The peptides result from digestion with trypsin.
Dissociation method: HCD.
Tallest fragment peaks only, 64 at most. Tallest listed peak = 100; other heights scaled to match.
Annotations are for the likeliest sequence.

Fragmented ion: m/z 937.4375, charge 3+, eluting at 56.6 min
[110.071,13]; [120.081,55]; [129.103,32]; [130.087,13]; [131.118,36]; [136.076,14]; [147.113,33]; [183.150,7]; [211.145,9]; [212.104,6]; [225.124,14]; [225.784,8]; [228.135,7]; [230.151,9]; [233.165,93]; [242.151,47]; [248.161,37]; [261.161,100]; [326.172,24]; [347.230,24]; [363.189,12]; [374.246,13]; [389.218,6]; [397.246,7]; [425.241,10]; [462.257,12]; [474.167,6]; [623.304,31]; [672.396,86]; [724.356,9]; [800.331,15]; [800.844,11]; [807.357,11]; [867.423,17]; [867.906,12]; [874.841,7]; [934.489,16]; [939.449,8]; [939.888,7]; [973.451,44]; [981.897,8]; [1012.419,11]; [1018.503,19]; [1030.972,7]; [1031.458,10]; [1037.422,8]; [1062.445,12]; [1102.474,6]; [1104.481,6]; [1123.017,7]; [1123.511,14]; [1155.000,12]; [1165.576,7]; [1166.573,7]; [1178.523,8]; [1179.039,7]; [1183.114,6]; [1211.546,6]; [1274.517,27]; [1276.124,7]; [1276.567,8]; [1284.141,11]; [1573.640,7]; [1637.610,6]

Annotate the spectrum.
y1 +K 147.113, y2 +T 248.161, y3 +V 347.230, y4 +D 462.257, y6 +PL 672.396, y8 +FD 934.489, y16^2 973.451, y17^2 +D 1030.972, y18^2 +M(ox) 1104.481, y19^2 +T 1155.000, b2 +LF 261.161, b3 +I 374.246, y1-H2O 129.103, y1-NH3 130.087, y2-H2O 230.151, a2 233.165, int(PL-CO) 183.150, int(PL) 211.145, int(IQ) 242.151, int(DPL) 326.172, int(FIQ) 389.218, int(PLDV) 425.241, Imm-H 110.071, Imm-F 120.081

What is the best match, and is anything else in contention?
LFIQTM(ox)DPDHEDRFDFDPLDVTK [probable]; alternatively IFIQTM(ox)DPDHEDRFDFDPLDVTK [outside chance]

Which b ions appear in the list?
b2 and b3.

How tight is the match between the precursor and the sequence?
The theoretical m/z is 937.4374, which gives an error of +0.1 ppm.